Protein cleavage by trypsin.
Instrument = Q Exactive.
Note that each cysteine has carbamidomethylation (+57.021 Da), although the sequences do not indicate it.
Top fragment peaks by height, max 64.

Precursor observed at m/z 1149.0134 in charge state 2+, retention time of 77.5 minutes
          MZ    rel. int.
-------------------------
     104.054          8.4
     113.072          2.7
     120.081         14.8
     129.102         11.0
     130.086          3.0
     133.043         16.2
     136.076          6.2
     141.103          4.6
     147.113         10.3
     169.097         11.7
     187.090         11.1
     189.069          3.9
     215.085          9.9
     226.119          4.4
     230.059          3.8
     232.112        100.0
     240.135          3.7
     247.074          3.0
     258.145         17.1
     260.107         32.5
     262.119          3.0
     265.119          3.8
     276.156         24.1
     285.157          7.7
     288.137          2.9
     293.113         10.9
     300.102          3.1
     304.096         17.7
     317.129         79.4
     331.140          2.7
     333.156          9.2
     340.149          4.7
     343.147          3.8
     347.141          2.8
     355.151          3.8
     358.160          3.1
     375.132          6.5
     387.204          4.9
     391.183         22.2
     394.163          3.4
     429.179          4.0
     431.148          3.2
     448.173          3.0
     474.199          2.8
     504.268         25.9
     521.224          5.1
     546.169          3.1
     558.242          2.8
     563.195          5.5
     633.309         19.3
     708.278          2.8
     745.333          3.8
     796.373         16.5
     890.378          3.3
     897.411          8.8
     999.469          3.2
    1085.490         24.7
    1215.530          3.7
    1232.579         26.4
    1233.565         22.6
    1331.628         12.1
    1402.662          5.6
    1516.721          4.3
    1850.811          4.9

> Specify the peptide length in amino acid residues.
A total of 20 residues.

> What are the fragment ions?
ion	m/z
y1 +K	147.11
y2 +E	276.16
y3 +D	391.18
y4 +L	504.27
y5 +E	633.31
y6 +Y	796.37
y7 +T	897.41
y9 +ST	1085.49
y10 +F	1232.58
y11 +V	1331.63
y12 +A	1402.66
y13 +N	1516.72
b2 +CV	260.11
b3 +G	317.13
b4 +M	448.17
b5 +D	563.20
y1-H2O	129.10
y1-NH3	130.09
y2-H2O	258.15
y10-NH3	1215.53
a1	133.04
a2	232.11
internal-GM	189.07
internal-MD	247.07
internal-FN	262.12
internal-TY	265.12
internal-NAV	285.16
internal-VGM	288.14
internal-YE	293.11
internal-GMD	304.10
internal-AFN	333.16
internal-ELD-H2O	340.15
internal-ELD	358.16
internal-GMDA	375.13
internal-TYE	394.16
internal-YELD	521.22
Imm-M	104.05
Imm-F	120.08
Imm-Y	136.08

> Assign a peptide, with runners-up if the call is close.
{"CVGMDAFNAVFSTTYELDEK": "high"}

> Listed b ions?
b2, b3, b4 and b5.

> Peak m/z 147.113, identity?
Ion: y1. m/z: 147.113. Corresponds to the last residue (K), charge 1+.

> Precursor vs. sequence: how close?
The calculated value is m/z 1149.0087, and the resulting error is +4.1 ppm.